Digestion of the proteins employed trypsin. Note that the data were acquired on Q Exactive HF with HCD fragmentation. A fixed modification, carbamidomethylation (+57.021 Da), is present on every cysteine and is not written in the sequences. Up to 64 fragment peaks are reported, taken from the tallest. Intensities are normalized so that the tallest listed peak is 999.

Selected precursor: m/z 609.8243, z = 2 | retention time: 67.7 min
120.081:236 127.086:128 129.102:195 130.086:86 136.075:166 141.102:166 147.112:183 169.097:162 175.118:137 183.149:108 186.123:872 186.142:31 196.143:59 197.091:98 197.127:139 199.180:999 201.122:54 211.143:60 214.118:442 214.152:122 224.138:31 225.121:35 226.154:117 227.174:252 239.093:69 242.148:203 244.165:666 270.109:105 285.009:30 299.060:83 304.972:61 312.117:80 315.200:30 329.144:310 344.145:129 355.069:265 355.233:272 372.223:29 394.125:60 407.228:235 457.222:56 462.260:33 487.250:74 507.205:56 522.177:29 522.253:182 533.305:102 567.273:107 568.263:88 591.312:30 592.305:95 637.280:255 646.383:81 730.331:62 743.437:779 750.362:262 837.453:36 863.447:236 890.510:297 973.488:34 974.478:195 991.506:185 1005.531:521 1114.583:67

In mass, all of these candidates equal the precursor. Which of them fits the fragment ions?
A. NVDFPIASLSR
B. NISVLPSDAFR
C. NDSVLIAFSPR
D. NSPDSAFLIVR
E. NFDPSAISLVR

Final answer: A, NVDFPIASLSR.

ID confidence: very high
Peak identities: 120.081 imm F; 175.118 y(1); 186.123 a(2); 197.091 b(2)-NH3; 214.118 b(2); 312.117 b(3)-NH3; 329.144 b(3); 372.223 y(7)++; 462.260 y(4); 533.305 y(5); 646.383 y(6); 743.437 y(7); 890.510 y(8); 1005.531 y(9)
Apparently also in the isolation window: IIQLLDDYPK [z=2] - 147.112 y(1); 227.174 b(2); 244.165 y(2); 355.233 b(3); 407.228 y(3); 522.253 y(4); 637.280 y(5); 750.362 y(6); 863.447 y(7); 991.506 y(8)